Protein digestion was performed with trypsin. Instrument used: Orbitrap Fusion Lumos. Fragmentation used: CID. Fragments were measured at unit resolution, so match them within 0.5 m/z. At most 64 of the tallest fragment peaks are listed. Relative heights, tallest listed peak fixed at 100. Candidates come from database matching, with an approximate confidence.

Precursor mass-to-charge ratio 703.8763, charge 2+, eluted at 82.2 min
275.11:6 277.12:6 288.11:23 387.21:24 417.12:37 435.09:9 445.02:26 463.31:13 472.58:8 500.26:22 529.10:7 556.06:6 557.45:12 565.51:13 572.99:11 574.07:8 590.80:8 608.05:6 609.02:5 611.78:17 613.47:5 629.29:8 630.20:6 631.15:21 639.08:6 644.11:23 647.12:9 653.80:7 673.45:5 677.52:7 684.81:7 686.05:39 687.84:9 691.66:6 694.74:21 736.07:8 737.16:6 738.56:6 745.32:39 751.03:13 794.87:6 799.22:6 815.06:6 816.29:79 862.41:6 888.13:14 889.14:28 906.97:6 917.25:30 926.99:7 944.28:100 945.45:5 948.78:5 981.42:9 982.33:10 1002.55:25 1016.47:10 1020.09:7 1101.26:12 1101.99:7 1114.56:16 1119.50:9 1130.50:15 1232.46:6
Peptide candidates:
- EYGIQANMLVLR, almost certain, 99%
Modifications: none; Chemical formula: C62H103N17O18S; Mass error: -0.5 ppm; Explained intensity: 42%; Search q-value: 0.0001; Neutral mass: 1405.738 Da
Peaks accounted for: 275.11 -> b2-H2O, 288.11 -> y2, 387.21 -> y3, 435.09 -> a4, 445.02 -> b4-H2O, 463.31 -> b4, 500.26 -> y4, 694.74 -> precursor-H2O++, 745.32 -> y6, 816.29 -> y7, 944.28 -> y8, 945.45 -> y8 13C, 1114.56 -> y10, 1119.50 -> b10, 1232.46 -> b11